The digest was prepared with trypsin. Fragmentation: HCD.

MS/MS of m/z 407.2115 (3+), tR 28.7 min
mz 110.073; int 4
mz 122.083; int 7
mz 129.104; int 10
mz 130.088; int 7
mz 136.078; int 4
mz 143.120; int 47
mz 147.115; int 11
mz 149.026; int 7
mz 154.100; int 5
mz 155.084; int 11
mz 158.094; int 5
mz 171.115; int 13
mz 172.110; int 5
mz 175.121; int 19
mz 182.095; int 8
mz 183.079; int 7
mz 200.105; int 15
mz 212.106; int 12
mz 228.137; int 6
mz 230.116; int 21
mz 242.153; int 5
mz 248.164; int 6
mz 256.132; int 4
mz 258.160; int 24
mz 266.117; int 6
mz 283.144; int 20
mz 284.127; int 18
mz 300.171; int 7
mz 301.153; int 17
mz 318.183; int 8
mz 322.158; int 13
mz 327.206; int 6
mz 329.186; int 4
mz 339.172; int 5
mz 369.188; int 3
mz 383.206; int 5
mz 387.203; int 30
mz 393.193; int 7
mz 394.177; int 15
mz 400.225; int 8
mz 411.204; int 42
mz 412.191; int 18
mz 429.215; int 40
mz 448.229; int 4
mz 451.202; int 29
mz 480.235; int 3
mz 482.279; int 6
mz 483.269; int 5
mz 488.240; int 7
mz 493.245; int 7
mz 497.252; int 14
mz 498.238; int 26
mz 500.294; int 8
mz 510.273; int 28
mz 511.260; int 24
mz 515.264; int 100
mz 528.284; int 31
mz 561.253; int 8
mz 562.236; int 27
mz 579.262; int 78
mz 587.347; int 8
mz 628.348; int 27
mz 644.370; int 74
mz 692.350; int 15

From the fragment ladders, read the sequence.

The precursor appears at m/z 407.2115 with charge 3+; its neutral mass is 1218.613 Da.

Reading the y ions from the C-terminus, with water plus a proton (19.018) as the start:
y1 175.121: +156.103 = R
y2 322.158: +147.037 = M(+15.99)
y3 451.202: +129.044 = E
y4 579.262: +128.060 = Q
y5 692.350: +113.088 = L/I
Going from the last y ion to the whole peptide (MH+): 527.27 = a stretch that the mass alone does not identify

b ladder (N-terminus first), start = proton (1.007):
b2 200.105: +199.098 = a gap (could be A + Q, in either order)
b3 301.153: +101.048 = T
b4 429.215: +128.062 = Q
b5 528.284: +99.069 = V

The steps fix {199.098}TQVLQEM(+15.99)R, where a mass stands for residues that they leave open. L stands for leucine or isoleucine, which have the same mass.

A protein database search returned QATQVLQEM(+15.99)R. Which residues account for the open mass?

199.098 Da is QA, whose residues add up to 199.096.
Peptide mass: 1218.603 Da (calculated).

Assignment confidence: high
Fragment matches: 158.09 (y1-NH3) | 172.11 (a2) | 175.12 (y1) | 182.10 (b2-H2O) | 183.08 (b2-NH3) | 200.11 (b2) | 212.11 (int(TQ-H2O)) | 228.14 (int(QV)) | 230.12 (int(TQ)) | 242.15 (int(LQ)) | 258.16 (y2-CH4SO) | 283.14 (b3-H2O) | 284.13 (b3-NH3) | 301.15 (b3) | 322.16 (y2) | 329.19 (int(TQV)) | 387.20 (y6-H2O++) | 400.23 (int(ATQV)) | 411.20 (b4-H2O) | 412.19 (b4-NH3) | 429.22 (b4) | 451.20 (y3) | 510.27 (b5-H2O) | 511.26 (b5-NH3) | 515.26 (y4-CH4SO) | 528.28 (b5) | 561.25 (y4-H2O) | 562.24 (y4-NH3) | 579.26 (y4) | 628.35 (y5-CH4SO) | 692.35 (y5)